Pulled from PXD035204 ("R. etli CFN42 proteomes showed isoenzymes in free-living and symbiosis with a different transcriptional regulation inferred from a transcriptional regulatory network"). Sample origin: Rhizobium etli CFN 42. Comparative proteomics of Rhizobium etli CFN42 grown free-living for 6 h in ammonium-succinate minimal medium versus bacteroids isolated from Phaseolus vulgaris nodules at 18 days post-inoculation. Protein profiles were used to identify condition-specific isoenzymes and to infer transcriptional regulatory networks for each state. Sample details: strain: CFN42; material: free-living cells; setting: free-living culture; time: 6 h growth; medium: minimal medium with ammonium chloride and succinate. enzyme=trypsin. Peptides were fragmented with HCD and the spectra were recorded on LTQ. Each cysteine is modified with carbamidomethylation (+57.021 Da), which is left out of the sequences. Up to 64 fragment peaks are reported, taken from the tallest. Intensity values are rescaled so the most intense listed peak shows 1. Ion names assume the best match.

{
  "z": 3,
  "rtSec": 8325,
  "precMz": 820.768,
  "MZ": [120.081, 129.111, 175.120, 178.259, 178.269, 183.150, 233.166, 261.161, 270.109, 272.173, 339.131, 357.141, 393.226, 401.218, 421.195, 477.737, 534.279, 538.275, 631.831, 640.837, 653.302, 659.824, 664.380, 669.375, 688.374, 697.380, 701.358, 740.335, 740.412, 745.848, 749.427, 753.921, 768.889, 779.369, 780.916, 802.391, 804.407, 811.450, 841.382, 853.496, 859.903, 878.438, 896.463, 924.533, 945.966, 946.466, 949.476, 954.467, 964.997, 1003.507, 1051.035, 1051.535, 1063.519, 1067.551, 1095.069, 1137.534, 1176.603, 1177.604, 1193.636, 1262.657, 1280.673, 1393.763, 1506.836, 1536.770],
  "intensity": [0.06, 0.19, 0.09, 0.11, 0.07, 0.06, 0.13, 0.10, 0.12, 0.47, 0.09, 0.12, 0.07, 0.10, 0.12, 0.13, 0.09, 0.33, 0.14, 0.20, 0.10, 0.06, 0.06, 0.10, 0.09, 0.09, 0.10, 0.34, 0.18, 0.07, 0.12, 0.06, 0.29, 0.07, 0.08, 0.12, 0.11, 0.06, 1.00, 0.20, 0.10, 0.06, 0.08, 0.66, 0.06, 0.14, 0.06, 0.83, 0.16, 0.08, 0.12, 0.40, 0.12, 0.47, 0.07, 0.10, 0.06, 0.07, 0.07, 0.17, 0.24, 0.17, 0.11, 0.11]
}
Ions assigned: y1 at 175.120; y2 at 272.173; y3 at 401.218; y4 at 538.275; y5 at 653.302; y6 at 740.335; y7 at 841.382; y7²⁺ at 421.195; y8 at 954.467; y8²⁺ at 477.737; y9 at 1067.551; y9²⁺ at 534.279; y14 at 1536.770; y14²⁺ at 768.889; y15²⁺ at 804.407; y17²⁺ at 896.463; y18²⁺ at 964.997; b2 at 261.161; b6 at 669.375; b7 at 740.412; b8 at 853.496; b9 at 924.533; b12 at 1193.636; b13 at 1280.673; b13²⁺ at 640.837; b14 at 1393.763; b14²⁺ at 697.380; b15 at 1506.836; b15²⁺ at 753.921; b21²⁺ at 1095.069; b13-H2O at 1262.657; b13-H2O²⁺ at 631.831; b14-H2O²⁺ at 688.374; a2 at 233.166; PGD internal at 270.109; PGDS internal at 357.141; HALA internal at 393.226; imm F at 120.081
Top hit: IFGTLHALAPGDSLLITSDHEPR
Conf.: 0.99
Mods: none
Calculated mass: 2459.2809 Da
Share of listed intensity explained: 75%
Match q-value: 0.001
Protein's organism: Rhizobium etli
Residues whose order the peaks leave open: I1-F2, G3-L5, P10-D12